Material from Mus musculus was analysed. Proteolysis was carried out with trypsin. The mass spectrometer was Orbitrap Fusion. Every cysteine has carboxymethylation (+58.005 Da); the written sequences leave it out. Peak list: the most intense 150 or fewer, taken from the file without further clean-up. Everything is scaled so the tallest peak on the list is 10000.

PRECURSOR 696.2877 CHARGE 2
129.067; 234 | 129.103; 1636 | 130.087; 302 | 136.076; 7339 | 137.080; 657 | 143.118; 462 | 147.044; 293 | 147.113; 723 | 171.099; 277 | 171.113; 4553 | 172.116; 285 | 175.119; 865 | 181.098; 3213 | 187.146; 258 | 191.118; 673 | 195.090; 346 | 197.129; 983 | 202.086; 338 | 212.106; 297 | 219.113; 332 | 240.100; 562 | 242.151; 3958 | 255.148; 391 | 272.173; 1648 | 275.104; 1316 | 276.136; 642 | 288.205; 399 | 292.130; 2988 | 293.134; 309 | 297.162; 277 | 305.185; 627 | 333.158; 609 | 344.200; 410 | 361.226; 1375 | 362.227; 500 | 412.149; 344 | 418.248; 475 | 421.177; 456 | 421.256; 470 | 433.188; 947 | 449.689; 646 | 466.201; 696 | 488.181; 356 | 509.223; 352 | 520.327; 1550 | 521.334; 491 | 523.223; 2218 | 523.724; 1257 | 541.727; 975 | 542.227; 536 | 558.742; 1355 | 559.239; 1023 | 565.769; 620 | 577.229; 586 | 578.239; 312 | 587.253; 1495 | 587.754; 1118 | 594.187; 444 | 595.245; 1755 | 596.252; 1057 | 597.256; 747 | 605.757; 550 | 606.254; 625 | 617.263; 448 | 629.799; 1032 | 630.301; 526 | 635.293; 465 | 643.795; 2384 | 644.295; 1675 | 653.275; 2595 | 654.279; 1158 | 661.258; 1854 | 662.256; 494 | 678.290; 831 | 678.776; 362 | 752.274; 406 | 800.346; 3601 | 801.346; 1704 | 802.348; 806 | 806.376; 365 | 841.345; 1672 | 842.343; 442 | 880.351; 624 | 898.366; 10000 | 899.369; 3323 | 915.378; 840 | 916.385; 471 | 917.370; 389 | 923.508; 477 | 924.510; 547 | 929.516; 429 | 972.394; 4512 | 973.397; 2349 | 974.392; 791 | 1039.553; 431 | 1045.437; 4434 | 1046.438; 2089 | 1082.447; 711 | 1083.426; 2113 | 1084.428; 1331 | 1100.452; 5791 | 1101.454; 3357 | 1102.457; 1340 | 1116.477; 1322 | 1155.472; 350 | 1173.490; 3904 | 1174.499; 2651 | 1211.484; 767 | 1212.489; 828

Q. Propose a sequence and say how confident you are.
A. YQQGDFGYCPR (confident)

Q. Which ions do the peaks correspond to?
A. immonium Y at 136.076, y9 at 1100.452, y8 at 972.394, y6 at 800.346, y9 isotope at 1101.454, b2 at 292.130, y5 at 653.275, y8 isotope at 973.397, y9-NH3 at 1083.426, y6 isotope at 801.346, y2 at 272.173, y9 2nd isotope at 1102.457, y9-NH3 isotope at 1084.428, b2-NH3 at 275.104, y5 isotope at 654.279, y9-H2O 2+ at 541.727, y3 at 433.188, y1 at 175.119, y7 at 915.378, y10-NH3 isotope at 1212.489, y6 2nd isotope at 802.348, y8 2nd isotope at 974.392, y10-NH3 at 1211.484, y9-H2O at 1082.447, immonium Y isotope at 137.080, y10-H2O 2+ isotope at 606.254, y10-H2O 2+ at 605.757, y9-H2O 2+ isotope at 542.227, y7 isotope at 916.385, y2-NH3 at 255.148, y4-H2O at 578.239, b2 isotope at 293.134

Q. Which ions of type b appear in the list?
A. b2.

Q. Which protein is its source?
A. Casein kinase II subunit beta (Csnk2b, P67871), residues 101 to 111 (shared; other genes: 1).

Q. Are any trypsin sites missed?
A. No missed cleavages.